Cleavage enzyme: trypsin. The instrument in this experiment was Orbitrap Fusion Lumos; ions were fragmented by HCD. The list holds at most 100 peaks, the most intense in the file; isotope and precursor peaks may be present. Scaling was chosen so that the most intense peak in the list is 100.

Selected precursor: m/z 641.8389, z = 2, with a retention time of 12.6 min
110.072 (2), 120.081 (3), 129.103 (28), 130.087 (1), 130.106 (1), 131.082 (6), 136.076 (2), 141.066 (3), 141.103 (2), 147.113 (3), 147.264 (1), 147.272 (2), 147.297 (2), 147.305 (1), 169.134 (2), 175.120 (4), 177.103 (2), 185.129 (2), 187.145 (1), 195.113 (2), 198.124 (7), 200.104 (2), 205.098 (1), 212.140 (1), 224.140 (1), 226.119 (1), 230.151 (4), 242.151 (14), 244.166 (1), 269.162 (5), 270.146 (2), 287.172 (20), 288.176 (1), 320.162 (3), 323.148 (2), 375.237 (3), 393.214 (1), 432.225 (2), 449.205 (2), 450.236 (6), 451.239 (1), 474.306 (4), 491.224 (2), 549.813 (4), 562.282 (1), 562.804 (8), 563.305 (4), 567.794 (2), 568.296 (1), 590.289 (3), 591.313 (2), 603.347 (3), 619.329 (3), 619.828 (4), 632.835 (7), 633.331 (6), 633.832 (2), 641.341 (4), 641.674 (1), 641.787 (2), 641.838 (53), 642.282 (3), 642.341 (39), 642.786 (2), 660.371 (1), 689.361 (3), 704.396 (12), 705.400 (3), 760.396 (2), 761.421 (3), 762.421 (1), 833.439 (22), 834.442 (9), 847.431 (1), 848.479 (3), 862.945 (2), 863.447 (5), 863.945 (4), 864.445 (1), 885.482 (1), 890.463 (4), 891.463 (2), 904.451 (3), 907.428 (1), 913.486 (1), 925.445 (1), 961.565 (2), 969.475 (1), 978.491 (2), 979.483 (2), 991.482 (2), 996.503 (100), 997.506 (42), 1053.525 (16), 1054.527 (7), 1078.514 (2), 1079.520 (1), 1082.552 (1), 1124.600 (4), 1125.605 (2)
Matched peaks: 175.120 = y1 +R, 375.237 = y3 +SL, 474.306 = y4 +V, 603.347 = y5 +E, 704.396 = y6 +T, 833.439 = y7 +E, 996.503 = y8 +Y, 1124.600 = y9 +K, 562.804 = y9^2, 287.172 = b2 +(cam)-TK, 450.236 = b3 +Y, 978.491 = y8-18, 269.162 = b2-18, 270.146 = b2-17, 432.225 = b3-18, 131.082 = a1, 632.835 = precursor-18^2, 641.838 = precursor^2, 136.076 = imm. Y, 288.176 = b2 isotope, 451.239 = b3 isotope, 563.305 = y9^2 isotope, 633.331 = precursor-18^2 isotope, 633.832 = precursor-18^2 2nd isotope, 642.341 = precursor^2 isotope, 705.400 = y6 isotope, 834.442 = y7 isotope, 997.506 = y8 isotope, 1125.605 = y9 isotope
Peptide: (cam)-TKYETEVSLR [moderate]